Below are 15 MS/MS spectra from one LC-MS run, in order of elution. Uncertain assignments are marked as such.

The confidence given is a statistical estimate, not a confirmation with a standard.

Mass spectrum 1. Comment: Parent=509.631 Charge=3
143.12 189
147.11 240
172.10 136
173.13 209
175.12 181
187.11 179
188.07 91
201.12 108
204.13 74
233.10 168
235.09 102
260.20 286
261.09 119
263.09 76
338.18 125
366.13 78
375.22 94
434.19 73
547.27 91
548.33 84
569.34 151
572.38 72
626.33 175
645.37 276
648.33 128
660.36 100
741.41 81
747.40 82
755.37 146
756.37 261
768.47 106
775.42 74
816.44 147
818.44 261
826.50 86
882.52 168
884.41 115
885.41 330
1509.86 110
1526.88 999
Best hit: REALVK(+14.02)GNPPIYR (0.90)
Peaks accounted for:
143.12 189 <?>
147.11 240 <?>
172.10 136 <?>
173.13 209 <?>
175.12 181 <y1>
187.11 179 <?>
188.07 91 <?>
201.12 108 <?>
204.13 74 <?>
233.10 168 <?>
235.09 102 <?>
260.20 286 <?>
261.09 119 <?>
263.09 76 <?>
338.18 125 <y2>
366.13 78 <?>
375.22 94 <?>
434.19 73 <?>
547.27 91 <?>
548.33 84 <y4>
569.34 151 <b5>
572.38 72 <?>
626.33 175 <?>
645.37 276 <y5>
648.33 128 <?>
660.36 100 <?>
741.41 81 <?>
747.40 82 <?>
755.37 146 <?>
756.37 261 <?>
768.47 106 <b7>
775.42 74 <?>
816.44 147 <y7>
818.44 261 <?>
826.50 86 <?>
882.52 168 <b8>
884.41 115 <?>
885.41 330 <?>
1509.86 110 <?>
1526.88 999 <p>

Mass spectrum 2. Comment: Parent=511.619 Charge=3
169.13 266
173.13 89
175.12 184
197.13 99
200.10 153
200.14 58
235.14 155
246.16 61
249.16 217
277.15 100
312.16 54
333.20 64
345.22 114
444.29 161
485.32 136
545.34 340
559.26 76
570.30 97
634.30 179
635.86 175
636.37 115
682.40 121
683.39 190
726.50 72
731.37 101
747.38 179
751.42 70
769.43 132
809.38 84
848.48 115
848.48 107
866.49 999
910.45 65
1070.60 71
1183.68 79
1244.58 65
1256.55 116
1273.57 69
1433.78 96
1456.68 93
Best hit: VYSLNDDLKPAK(+14.02)R (0.85)
Peaks accounted for:
169.13 266 <?>
173.13 89 <?>
175.12 184 <y1>
197.13 99 <?>
200.10 153 <?>
200.14 58 <?>
235.14 155 <a2>
246.16 61 <?>
249.16 217 <?>
277.15 100 <?>
312.16 54 <?>
333.20 64 <?>
345.22 114 <?>
444.29 161 <?>
485.32 136 <y4>
545.34 340 <?>
559.26 76 <?>
570.30 97 <?>
634.30 179 <?>
635.86 175 <y11 2+>
636.37 115 <?>
682.40 121 <?>
683.39 190 <?>
726.50 72 <y6>
731.37 101 <?>
747.38 179 <?>
751.42 70 <?>
769.43 132 <?>
809.38 84 <?>
848.48 115 <?>
848.48 107 <?>
866.49 999 <?>
910.45 65 <?>
1070.60 71 <y9>
1183.68 79 <y10>
1244.58 65 <?>
1256.55 116 <?>
1273.57 69 <?>
1433.78 96 <y12>
1456.68 93 <?>

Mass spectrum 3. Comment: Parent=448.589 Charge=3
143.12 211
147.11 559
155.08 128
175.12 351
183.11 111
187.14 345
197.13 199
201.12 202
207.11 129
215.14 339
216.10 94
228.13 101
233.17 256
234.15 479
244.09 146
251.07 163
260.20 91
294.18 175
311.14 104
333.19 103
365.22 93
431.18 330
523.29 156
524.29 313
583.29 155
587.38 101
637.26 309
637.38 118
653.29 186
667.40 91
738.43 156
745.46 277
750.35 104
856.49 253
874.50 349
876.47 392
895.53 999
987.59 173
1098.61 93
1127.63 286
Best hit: LNEIEGTLNK(+14.02)AK (0.75); LNEIEGTLNKAK(+14.02) (0.10)
Localization is not certain.
Peaks accounted for (top candidate):
143.12 211 <?>
147.11 559 <y1>
155.08 128 <?>
175.12 351 <?>
183.11 111 <?>
187.14 345 <?>
197.13 199 <?>
201.12 202 <y2-NH3>
207.11 129 <?>
215.14 339 <?>
216.10 94 <?>
228.13 101 <b2>
233.17 256 <?>
234.15 479 <?>
244.09 146 <?>
251.07 163 <?>
260.20 91 <?>
294.18 175 <?>
311.14 104 <?>
333.19 103 <?>
365.22 93 <?>
431.18 330 <?>
523.29 156 <?>
524.29 313 <?>
583.29 155 <?>
587.38 101 <?>
637.26 309 <?>
637.38 118 <?>
653.29 186 <?>
667.40 91 <?>
738.43 156 <?>
745.46 277 <y7>
750.35 104 <?>
856.49 253 <y8-H2O>
874.50 349 <y8>
876.47 392 <?>
895.53 999 <?>
987.59 173 <y9>
1098.61 93 <y10-H2O>
1127.63 286 <?>

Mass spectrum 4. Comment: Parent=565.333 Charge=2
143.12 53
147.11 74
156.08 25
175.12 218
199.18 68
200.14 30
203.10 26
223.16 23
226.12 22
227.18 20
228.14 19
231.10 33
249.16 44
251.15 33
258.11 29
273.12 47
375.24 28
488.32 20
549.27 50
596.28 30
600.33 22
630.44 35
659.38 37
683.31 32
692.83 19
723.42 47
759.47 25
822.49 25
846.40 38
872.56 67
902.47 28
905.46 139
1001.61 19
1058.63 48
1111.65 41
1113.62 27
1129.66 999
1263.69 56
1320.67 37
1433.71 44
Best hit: AGELEK(+14.02)IISR (0.90)
Peaks accounted for:
143.12 53 <?>
147.11 74 <?>
156.08 25 <?>
175.12 218 <y1>
199.18 68 <?>
200.14 30 <?>
203.10 26 <?>
223.16 23 <?>
226.12 22 <?>
227.18 20 <?>
228.14 19 <?>
231.10 33 <?>
249.16 44 <?>
251.15 33 <?>
258.11 29 <b3>
273.12 47 <?>
375.24 28 <y3>
488.32 20 <y4>
549.27 50 <?>
596.28 30 <?>
600.33 22 <?>
630.44 35 <y5>
659.38 37 <?>
683.31 32 <?>
692.83 19 <?>
723.42 47 <?>
759.47 25 <y6>
822.49 25 <?>
846.40 38 <?>
872.56 67 <y7>
902.47 28 <?>
905.46 139 <?>
1001.61 19 <y8>
1058.63 48 <y9>
1111.65 41 <?>
1113.62 27 <?>
1129.66 999 <p>
1263.69 56 <?>
1320.67 37 <?>
1433.71 44 <?>

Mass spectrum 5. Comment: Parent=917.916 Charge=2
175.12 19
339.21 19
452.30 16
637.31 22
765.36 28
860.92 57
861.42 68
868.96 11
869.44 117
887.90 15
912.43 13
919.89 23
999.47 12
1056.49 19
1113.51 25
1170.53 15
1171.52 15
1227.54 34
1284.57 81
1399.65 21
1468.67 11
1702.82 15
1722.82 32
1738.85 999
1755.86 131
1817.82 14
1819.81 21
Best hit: RIS(+79.97)IGGGSC(+57.02)AISGGYGSR (0.55)
Peaks accounted for:
175.12 19 <y1>
339.21 19 <b3-H3PO4>
452.30 16 <b4-H3PO4>
637.31 22 <?>
765.36 28 <?>
860.92 57 <?>
861.42 68 <?>
868.96 11 <?>
869.44 117 <?>
887.90 15 <?>
912.43 13 <?>
919.89 23 <?>
999.47 12 <?>
1056.49 19 <?>
1113.51 25 <?>
1170.53 15 <?>
1171.52 15 <y12>
1227.54 34 <?>
1284.57 81 <?>
1399.65 21 <?>
1468.67 11 <?>
1702.82 15 <?>
1722.82 32 <?>
1738.85 999 <?>
1755.86 131 <?>
1817.82 14 <?>
1819.81 21 <?>

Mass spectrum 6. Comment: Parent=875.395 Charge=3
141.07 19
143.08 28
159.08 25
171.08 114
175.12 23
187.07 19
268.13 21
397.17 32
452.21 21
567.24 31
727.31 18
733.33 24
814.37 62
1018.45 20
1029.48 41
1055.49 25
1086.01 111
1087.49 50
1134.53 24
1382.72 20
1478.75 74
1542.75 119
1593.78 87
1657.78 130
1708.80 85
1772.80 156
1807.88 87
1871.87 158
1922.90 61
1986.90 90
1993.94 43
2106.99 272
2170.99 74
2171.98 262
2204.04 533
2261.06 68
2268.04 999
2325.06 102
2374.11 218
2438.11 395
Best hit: GEP(+15.99)GPP(+15.99)ADVDDC(+57.02)PRIP(+15.99)GLP(+15.99)GAP(+15.99)GM(+15.99)R (0.65)
Peaks accounted for:
141.07 19 <?>
143.08 28 <int(P(+15.99)G-CO)>
159.08 25 <a2>
171.08 114 <int(P(+15.99)G)>
175.12 23 <y1>
187.07 19 <b2>
268.13 21 <int(P(+15.99)GP)>
397.17 32 <int(EP(+15.99)GP)>
452.21 21 <int(P(+15.99)GPP(+15.99)A)>
567.24 31 <b6>
727.31 18 <?>
733.33 24 <y7>
814.37 62 <?>
1018.45 20 <?>
1029.48 41 <y19 2+>
1055.49 25 <?>
1086.01 111 <y20 2+>
1087.49 50 <?>
1134.53 24 <y21 2+>
1382.72 20 <y13>
1478.75 74 <y14-CH4SO>
1542.75 119 <y14>
1593.78 87 <y15-CH4SO>
1657.78 130 <y15>
1708.80 85 <y16-CH4SO>
1772.80 156 <y16>
1807.88 87 <y17-CH4SO>
1871.87 158 <y17>
1922.90 61 <y18-CH4SO>
1986.90 90 <y18>
1993.94 43 <y19-CH4SO>
2106.99 272 <y20-CH4SO>
2170.99 74 <y20>
2171.98 262 <?>
2204.04 533 <y21-CH4SO>
2261.06 68 <y22-CH4SO>
2268.04 999 <y21>
2325.06 102 <y22>
2374.11 218 <y23-CH4SO>
2438.11 395 <y23>

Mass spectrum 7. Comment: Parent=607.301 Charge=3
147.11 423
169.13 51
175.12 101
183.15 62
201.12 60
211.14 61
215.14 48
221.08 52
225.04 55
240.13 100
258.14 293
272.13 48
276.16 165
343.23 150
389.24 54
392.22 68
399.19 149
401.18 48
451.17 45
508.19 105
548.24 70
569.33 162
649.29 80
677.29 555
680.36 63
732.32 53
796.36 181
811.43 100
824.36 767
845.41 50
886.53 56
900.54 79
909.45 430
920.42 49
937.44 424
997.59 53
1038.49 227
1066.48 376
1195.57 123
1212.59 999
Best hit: EKDIMDLYNQPEPVK as its M+1 isotope (0.85)
Peaks accounted for:
147.11 423 <y1>
169.13 51 <?>
175.12 101 <?>
183.15 62 <?>
201.12 60 <?>
211.14 61 <?>
215.14 48 <?>
221.08 52 <?>
225.04 55 <?>
240.13 100 <b2-H2O>
258.14 293 <b2>
272.13 48 <?>
276.16 165 <?>
343.23 150 <y3>
389.24 54 <?>
392.22 68 <?>
399.19 149 <?>
401.18 48 <?>
451.17 45 <?>
508.19 105 <?>
548.24 70 <?>
569.33 162 <y5>
649.29 80 <?>
677.29 555 <?>
680.36 63 <y6-NH3>
732.32 53 <b6>
796.36 181 <?>
811.43 100 <y7>
824.36 767 <?>
845.41 50 <b7>
886.53 56 <?>
900.54 79 <?>
909.45 430 <?>
920.42 49 <?>
937.44 424 <?>
997.59 53 <?>
1038.49 227 <?>
1066.48 376 <?>
1195.57 123 <?>
1212.59 999 <?>

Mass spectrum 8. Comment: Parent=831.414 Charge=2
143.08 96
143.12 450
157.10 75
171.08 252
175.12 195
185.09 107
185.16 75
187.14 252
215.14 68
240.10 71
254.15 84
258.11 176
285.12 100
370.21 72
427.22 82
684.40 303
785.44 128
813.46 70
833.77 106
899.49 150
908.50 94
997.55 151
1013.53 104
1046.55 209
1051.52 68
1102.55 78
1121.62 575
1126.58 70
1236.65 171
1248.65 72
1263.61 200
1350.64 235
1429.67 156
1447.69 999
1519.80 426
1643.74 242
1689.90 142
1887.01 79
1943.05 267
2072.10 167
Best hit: TLPSGC(+57.02)FNTPSIEK(+14.02)P (0.75); TLPSGC(+57.02)FNTPSIE(+14.02)KP (0.10)
Localization is not certain.
Peaks accounted for (top candidate):
143.08 96 <?>
143.12 450 <?>
157.10 75 <?>
171.08 252 <?>
175.12 195 <?>
185.09 107 <?>
185.16 75 <?>
187.14 252 <a2>
215.14 68 <b2>
240.10 71 <?>
254.15 84 <?>
258.11 176 <?>
285.12 100 <?>
370.21 72 <?>
427.22 82 <int(PSIE)>
684.40 303 <y6>
785.44 128 <y7>
813.46 70 <?>
833.77 106 <?>
899.49 150 <y8>
908.50 94 <?>
997.55 151 <?>
1013.53 104 <?>
1046.55 209 <y9>
1051.52 68 <?>
1102.55 78 <?>
1121.62 575 <?>
1126.58 70 <?>
1236.65 171 <?>
1248.65 72 <?>
1263.61 200 <y11>
1350.64 235 <y12>
1429.67 156 <y13-H2O>
1447.69 999 <y13>
1519.80 426 <?>
1643.74 242 <?>
1689.90 142 <?>
1887.01 79 <?>
1943.05 267 <?>
2072.10 167 <?>

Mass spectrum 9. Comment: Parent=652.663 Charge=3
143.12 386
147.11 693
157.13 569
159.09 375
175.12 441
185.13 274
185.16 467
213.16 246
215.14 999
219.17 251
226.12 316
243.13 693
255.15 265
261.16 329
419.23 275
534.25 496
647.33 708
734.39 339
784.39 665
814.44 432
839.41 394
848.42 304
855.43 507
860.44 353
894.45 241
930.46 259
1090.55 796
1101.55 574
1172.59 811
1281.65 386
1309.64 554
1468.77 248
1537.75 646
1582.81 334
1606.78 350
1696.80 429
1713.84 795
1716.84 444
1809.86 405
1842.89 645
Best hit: LEMDLK(+14.02)DLEAHIDSANK (0.70); LEMDLKDLE(+14.02)AHIDSANK (0.10); LEMDLKD(+14.02)LEAHIDSANK (0.05)
Localization is not certain.
Peaks accounted for (top candidate):
143.12 386 <?>
147.11 693 <y1>
157.13 569 <?>
159.09 375 <?>
175.12 441 <?>
185.13 274 <?>
185.16 467 <?>
213.16 246 <?>
215.14 999 <a2>
219.17 251 <?>
226.12 316 <?>
243.13 693 <b2>
255.15 265 <?>
261.16 329 <y2>
419.23 275 <y4>
534.25 496 <y5>
647.33 708 <y6>
734.39 339 <y13 2+>
784.39 665 <y7>
814.44 432 <?>
839.41 394 <b15-H2O 2+>
848.42 304 <b15 2+>
855.43 507 <y8>
860.44 353 <?>
894.45 241 <?>
930.46 259 <?>
1090.55 796 <?>
1101.55 574 <b9>
1172.59 811 <b10>
1281.65 386 <a11>
1309.64 554 <b11>
1468.77 248 <?>
1537.75 646 <b13>
1582.81 334 <y14>
1606.78 350 <b14-H2O>
1696.80 429 <y15-NH3>
1713.84 795 <y15>
1716.84 444 <?>
1809.86 405 <b16>
1842.89 645 <y16>

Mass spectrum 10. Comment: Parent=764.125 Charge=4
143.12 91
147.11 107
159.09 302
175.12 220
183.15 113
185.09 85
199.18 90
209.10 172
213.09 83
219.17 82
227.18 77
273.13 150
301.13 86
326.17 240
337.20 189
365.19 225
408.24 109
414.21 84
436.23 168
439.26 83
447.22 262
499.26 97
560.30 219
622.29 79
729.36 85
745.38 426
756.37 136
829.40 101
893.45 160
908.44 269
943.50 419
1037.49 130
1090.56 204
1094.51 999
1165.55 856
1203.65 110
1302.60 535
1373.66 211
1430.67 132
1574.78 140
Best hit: NWIQYK(+14.02)EGFGHLSPTGTTEFWLGNEK (0.20); NWIQYKEGFGHLSPTGTTE(+14.02)FWLGNEK (0.05)
Localization is not certain.
Peaks accounted for (top candidate):
143.12 91 <?>
147.11 107 <y1>
159.09 302 <W immonium>
175.12 220 <?>
183.15 113 <?>
185.09 85 <?>
199.18 90 <?>
209.10 172 <?>
213.09 83 <?>
219.17 82 <?>
227.18 77 <?>
273.13 150 <a2>
301.13 86 <b2>
326.17 240 <?>
337.20 189 <?>
365.19 225 <?>
408.24 109 <?>
414.21 84 <?>
436.23 168 <?>
439.26 83 <?>
447.22 262 <y4>
499.26 97 <?>
560.30 219 <y5>
622.29 79 <?>
729.36 85 <?>
745.38 426 <?>
756.37 136 <?>
829.40 101 <?>
893.45 160 <y7>
908.44 269 <?>
943.50 419 <?>
1037.49 130 <?>
1090.56 204 <?>
1094.51 999 <?>
1165.55 856 <?>
1203.65 110 <?>
1302.60 535 <?>
1373.66 211 <?>
1430.67 132 <?>
1574.78 140 <b13>

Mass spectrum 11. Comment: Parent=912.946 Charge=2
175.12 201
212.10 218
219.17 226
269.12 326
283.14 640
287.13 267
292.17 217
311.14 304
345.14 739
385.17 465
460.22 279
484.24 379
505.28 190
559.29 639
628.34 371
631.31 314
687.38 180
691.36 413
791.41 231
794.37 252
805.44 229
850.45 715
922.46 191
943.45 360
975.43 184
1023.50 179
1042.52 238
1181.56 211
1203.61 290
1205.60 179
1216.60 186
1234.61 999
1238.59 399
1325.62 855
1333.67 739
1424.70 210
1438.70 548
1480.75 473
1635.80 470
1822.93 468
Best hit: YKPFSQVPTGEVFYY (0.90)
Peaks accounted for:
175.12 201 <?>
212.10 218 <?>
219.17 226 <?>
269.12 326 <?>
283.14 640 <?>
287.13 267 <?>
292.17 217 <b2>
311.14 304 <?>
345.14 739 <y2>
385.17 465 <int(PTGE)>
460.22 279 <int(PFSQ)>
484.24 379 <int(PTGEV)>
505.28 190 <?>
559.29 639 <int(PFSQV)>
628.34 371 <?>
631.31 314 <int(PTGEVF)>
687.38 180 <?>
691.36 413 <?>
791.41 231 <?>
794.37 252 <?>
805.44 229 <?>
850.45 715 <b7>
922.46 191 <?>
943.45 360 <?>
975.43 184 <?>
1023.50 179 <?>
1042.52 238 <?>
1181.56 211 <?>
1203.61 290 <?>
1205.60 179 <?>
1216.60 186 <b11-H2O>
1234.61 999 <b11>
1238.59 399 <?>
1325.62 855 <?>
1333.67 739 <b12>
1424.70 210 <?>
1438.70 548 <?>
1480.75 473 <b13>
1635.80 470 <?>
1822.93 468 <?>

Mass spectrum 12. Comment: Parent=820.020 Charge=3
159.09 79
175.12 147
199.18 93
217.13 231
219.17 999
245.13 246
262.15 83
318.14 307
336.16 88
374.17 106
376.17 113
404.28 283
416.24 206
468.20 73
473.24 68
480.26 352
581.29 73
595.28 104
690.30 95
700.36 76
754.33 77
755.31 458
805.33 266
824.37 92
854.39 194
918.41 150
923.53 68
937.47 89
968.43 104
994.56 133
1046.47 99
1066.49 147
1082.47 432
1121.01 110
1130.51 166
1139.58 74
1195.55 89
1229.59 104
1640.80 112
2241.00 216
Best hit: FSTMPFMFC(+57.02)NINNVC(+57.02)N(+0.98)FASR (0.99)
Peaks accounted for:
159.09 79 <?>
175.12 147 <y1>
199.18 93 <?>
217.13 231 <?>
219.17 999 <?>
245.13 246 <y2-NH3>
262.15 83 <y2>
318.14 307 <b3-H2O>
336.16 88 <b3>
374.17 106 <?>
376.17 113 <int(MPF)>
404.28 283 <?>
416.24 206 <?>
468.20 73 <?>
473.24 68 <?>
480.26 352 <y4>
581.29 73 <?>
595.28 104 <y5>
690.30 95 <?>
700.36 76 <?>
754.33 77 <?>
755.31 458 <y6>
805.33 266 <?>
824.37 92 <?>
854.39 194 <y7>
918.41 150 <?>
923.53 68 <?>
937.47 89 <?>
968.43 104 <y8>
994.56 133 <?>
1046.47 99 <?>
1066.49 147 <?>
1082.47 432 <y9>
1121.01 110 <?>
1130.51 166 <?>
1139.58 74 <?>
1195.55 89 <y10>
1229.59 104 <?>
1640.80 112 <?>
2241.00 216 <?>

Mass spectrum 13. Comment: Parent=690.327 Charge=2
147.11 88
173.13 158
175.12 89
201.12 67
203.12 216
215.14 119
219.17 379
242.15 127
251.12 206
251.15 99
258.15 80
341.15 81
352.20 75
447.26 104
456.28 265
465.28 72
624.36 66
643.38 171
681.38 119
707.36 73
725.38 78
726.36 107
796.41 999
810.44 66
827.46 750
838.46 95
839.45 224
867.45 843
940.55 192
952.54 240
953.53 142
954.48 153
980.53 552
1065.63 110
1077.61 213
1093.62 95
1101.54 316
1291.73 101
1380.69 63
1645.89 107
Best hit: FMFDLFQ(+0.98)QFR (0.45); FMFDLFQQ(+0.98)FR (0.40)
Localization is not certain.
Peaks accounted for (top candidate):
147.11 88 <?>
173.13 158 <?>
175.12 89 <y1>
201.12 67 <?>
203.12 216 <?>
215.14 119 <?>
219.17 379 <?>
242.15 127 <?>
251.12 206 <a2>
251.15 99 <?>
258.15 80 <?>
341.15 81 <?>
352.20 75 <?>
447.26 104 <?>
456.28 265 <?>
465.28 72 <?>
624.36 66 <?>
643.38 171 <?>
681.38 119 <?>
707.36 73 <?>
725.38 78 <?>
726.36 107 <y5>
796.41 999 <?>
810.44 66 <?>
827.46 750 <?>
838.46 95 <?>
839.45 224 <y6>
867.45 843 <?>
940.55 192 <?>
952.54 240 <?>
953.53 142 <?>
954.48 153 <y7>
980.53 552 <?>
1065.63 110 <?>
1077.61 213 <?>
1093.62 95 <?>
1101.54 316 <y8>
1291.73 101 <?>
1380.69 63 <?>
1645.89 107 <?>

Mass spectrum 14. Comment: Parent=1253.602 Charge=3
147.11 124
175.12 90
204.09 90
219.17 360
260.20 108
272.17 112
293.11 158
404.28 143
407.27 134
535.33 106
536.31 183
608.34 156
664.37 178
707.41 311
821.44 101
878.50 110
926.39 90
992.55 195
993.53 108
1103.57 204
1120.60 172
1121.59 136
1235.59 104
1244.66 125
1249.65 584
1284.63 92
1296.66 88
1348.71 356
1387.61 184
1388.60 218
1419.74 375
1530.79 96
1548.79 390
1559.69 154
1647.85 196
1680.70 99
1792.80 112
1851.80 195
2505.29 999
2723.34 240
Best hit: ATPPQIVNGDQYCGDYELFVEAVEQNTLQEFLK (0.99)
Peaks accounted for:
147.11 124 <y1>
175.12 90 <?>
204.09 90 <?>
219.17 360 <?>
260.20 108 <y2>
272.17 112 <?>
293.11 158 <int(YE)>
404.28 143 <?>
407.27 134 <y3>
535.33 106 <int(PPQIV)>
536.31 183 <y4>
608.34 156 <b6>
664.37 178 <y5>
707.41 311 <b7>
821.44 101 <b8>
878.50 110 <y7>
926.39 90 <?>
992.55 195 <y8>
993.53 108 <?>
1103.57 204 <y9-NH3>
1120.60 172 <y9>
1121.59 136 <?>
1235.59 104 <?>
1244.66 125 <?>
1249.65 584 <y10>
1284.63 92 <b12>
1296.66 88 <?>
1348.71 356 <y11>
1387.61 184 <b13>
1388.60 218 <?>
1419.74 375 <y12>
1530.79 96 <y13-H2O>
1548.79 390 <y13>
1559.69 154 <b15>
1647.85 196 <y14>
1680.70 99 <?>
1792.80 112 <?>
1851.80 195 <b17>
2505.29 999 <?>
2723.34 240 <?>

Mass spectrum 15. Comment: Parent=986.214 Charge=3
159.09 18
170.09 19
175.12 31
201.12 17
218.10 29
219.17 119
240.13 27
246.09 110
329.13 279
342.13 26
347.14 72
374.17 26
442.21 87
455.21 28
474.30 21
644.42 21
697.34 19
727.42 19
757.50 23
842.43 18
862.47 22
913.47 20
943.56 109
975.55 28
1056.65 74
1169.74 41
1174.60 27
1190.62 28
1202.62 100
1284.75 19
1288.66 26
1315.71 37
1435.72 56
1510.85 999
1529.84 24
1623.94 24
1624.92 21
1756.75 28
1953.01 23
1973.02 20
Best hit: IMEILATAGNVVTLTIIPSVIYEHMVK as its M+1 isotope (0.60)
Peaks accounted for:
159.09 18 <?>
170.09 19 <?>
175.12 31 <?>
201.12 17 <int(VT)>
218.10 29 <?>
219.17 119 <?>
240.13 27 <?>
246.09 110 <?>
329.13 279 <?>
342.13 26 <?>
347.14 72 <?>
374.17 26 <b3>
442.21 87 <?>
455.21 28 <?>
474.30 21 <?>
644.42 21 <?>
697.34 19 <?>
727.42 19 <?>
757.50 23 <?>
842.43 18 <?>
862.47 22 <?>
913.47 20 <?>
943.56 109 <?>
975.55 28 <?>
1056.65 74 <?>
1169.74 41 <?>
1174.60 27 <?>
1190.62 28 <?>
1202.62 100 <y10>
1284.75 19 <?>
1288.66 26 <?>
1315.71 37 <y11>
1435.72 56 <?>
1510.85 999 <b15-NH3>
1529.84 24 <y13>
1623.94 24 <?>
1624.92 21 <y14-H2O>
1756.75 28 <?>
1953.01 23 <?>
1973.02 20 <?>

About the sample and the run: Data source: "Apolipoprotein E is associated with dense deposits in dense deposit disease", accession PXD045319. The sample derives from Homo sapiens. Conditions of this sample: material: laser-microdissected glomeruli (FFPE kidney biopsy); clinical group: dense deposit disease. Digested with trypsin.